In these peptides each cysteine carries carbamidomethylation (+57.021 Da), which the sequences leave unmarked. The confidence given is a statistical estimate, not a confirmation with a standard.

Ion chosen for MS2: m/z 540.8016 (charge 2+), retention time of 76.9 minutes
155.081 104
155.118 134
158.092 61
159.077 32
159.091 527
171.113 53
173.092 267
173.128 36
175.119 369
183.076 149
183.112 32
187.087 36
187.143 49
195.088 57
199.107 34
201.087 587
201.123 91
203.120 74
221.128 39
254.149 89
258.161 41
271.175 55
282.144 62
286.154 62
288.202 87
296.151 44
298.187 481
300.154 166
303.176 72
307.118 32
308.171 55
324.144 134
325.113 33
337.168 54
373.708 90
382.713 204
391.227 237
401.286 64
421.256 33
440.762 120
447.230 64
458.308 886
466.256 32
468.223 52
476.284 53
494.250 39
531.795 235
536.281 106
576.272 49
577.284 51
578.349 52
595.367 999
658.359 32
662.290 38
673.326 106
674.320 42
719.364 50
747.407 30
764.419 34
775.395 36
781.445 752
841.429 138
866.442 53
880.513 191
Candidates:
  EAVWHGLIR (99%)
Modified residues: none | Elemental formula: C50H77N15O12 | Precursor error: +1.0 ppm | Matched intensity: 79% | Backbone bonds with an ion: 8 of 8 | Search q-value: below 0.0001 | Protein match: Adenylyl-sulfate kinase (sat, Q5LV02) | Protein positions: 269-277 | Taxon: Ruegeria pomeroyi | Measured neutral mass: 1079.589 Da | Order taken from the database: none
Fragment ions: 595.367 = y5 | 458.308 = y4 | 781.445 = y6 | 201.087 = b2 | 159.091 = immonium W | 298.187 = y5++ | 175.119 = y1 | 173.092 = a2 | 391.227 = y6++ | 531.795 = p-H2O++ | 382.713 = y6-NH3++ | 880.513 = y7 | 300.154 = b3 | 183.076 = b2-H2O | 324.144 = WH internal | 440.762 = y7++ | 288.202 = y2 | 401.286 = y3 | 286.154 = VW internal | 282.144 = b3-H2O | 158.092 = y1-NH3 | 195.088 = HG internal | 271.175 = y2-NH3 | 308.171 = HGL internal | 171.113 = AV internal | 476.284 = y8++ | 468.223 = b4-H2O | 296.151 = WH-CO internal | 258.161 = VW-CO internal | 494.250 = AVWH internal | 775.395 = b7-H2O | 764.419 = y6-NH3 | 421.256 = HGLI internal

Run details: The study's record names Alteromonas macleodii and Ruegeria pomeroyi DSS-3. Experimental condition: strain: DSS-3; material: cells; medium: acetate. Peptides were produced with trypsin as the protease. The peptides were measured on Orbitrap Fusion.